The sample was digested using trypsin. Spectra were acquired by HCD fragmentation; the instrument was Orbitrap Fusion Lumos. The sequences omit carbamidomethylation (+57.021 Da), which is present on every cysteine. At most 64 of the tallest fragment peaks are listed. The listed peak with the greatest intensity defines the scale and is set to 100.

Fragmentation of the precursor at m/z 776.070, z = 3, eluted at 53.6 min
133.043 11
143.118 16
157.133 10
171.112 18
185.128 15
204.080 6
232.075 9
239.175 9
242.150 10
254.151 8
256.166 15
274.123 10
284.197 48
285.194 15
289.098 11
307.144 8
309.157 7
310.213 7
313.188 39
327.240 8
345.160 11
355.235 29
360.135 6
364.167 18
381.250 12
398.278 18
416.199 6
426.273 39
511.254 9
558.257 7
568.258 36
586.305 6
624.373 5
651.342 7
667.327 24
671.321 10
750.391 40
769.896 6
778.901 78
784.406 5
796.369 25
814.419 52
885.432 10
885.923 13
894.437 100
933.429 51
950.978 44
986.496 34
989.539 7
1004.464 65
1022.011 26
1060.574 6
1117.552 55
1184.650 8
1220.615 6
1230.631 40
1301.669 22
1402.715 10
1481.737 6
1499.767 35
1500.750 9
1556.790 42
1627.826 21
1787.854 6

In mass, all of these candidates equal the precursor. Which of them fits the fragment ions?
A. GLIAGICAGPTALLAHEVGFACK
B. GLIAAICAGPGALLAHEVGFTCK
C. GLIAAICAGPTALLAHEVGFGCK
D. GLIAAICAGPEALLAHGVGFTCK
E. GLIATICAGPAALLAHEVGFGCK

Select C (GLIAAICAGPTALLAHEVGFGCK).

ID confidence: 0.99
Peak assignments: 133.043 [immonium C(cam)], 143.118 [a2], 157.133 [int(IA-CO)], 171.112 [b2], 185.128 [int(IA)], 204.080 [int(CA-CO)], 232.075 [int(CA)], 256.166 [int(IAA)], 274.123 [int(IC)], 284.197 [b3], 289.098 [int(CAG)], 307.144 [y2], 327.240 [a4], 345.160 [int(AIC)], 355.235 [b4], 364.167 [y3], 398.278 [a5], 416.199 [int(AAIC)], 426.273 [b5], 568.258 [y5], 651.342 [y12++], 667.327 [y6], 750.391 [y14++], 769.896 [y15-H2O++], 778.901 [y15++], 796.369 [y7], 814.419 [y16++], 885.432 [y17-H2O++], 885.923 [y17-NH3++], 894.437 [y17++], 933.429 [y8], 950.978 [y18++], 986.496 [y19++], 1004.464 [y9], 1022.011 [y20++], 1117.552 [y10], 1230.631 [y11], 1301.669 [y12], 1402.715 [y13], 1499.767 [y14], 1556.790 [y15], 1627.826 [y16], 1787.854 [y17]